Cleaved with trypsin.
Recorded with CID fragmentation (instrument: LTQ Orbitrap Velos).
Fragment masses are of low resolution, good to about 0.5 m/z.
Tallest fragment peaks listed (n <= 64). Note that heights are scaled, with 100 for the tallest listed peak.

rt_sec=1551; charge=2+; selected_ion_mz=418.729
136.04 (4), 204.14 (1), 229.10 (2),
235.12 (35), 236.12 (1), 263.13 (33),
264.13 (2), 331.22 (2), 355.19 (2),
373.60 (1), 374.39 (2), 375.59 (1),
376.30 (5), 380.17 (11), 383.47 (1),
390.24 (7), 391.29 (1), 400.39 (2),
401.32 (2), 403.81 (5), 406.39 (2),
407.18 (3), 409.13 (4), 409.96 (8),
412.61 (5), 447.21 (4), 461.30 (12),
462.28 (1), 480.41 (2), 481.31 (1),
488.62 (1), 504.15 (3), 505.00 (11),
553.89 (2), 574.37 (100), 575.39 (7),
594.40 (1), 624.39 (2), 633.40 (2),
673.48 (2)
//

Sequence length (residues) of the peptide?
Its length is 8 residues.

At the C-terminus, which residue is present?
It is lysine (K).

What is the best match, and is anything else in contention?
YVLAGEGK
Match confidence: 99%

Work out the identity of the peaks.
mz,ion
390.24,y4+
461.30,y5+
574.37,y6+
263.13,b2+
376.30,b3+
447.21,b4+
235.12,a2+
409.96,precursor-H2O++
391.29,y4+ M+1
462.28,y5+ M+1
575.39,y6+ M+1

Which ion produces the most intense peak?
That peak, m/z 574.37, is y6+: the last 6 residues (LAGEGK), charge 1+.

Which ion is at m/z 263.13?
The m/z 263.13 peak is b2+, meaning the first 2 residues (YV), charge 1+.

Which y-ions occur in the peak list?
y4, y5 and y6.

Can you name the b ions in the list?
b2, b3 and b4.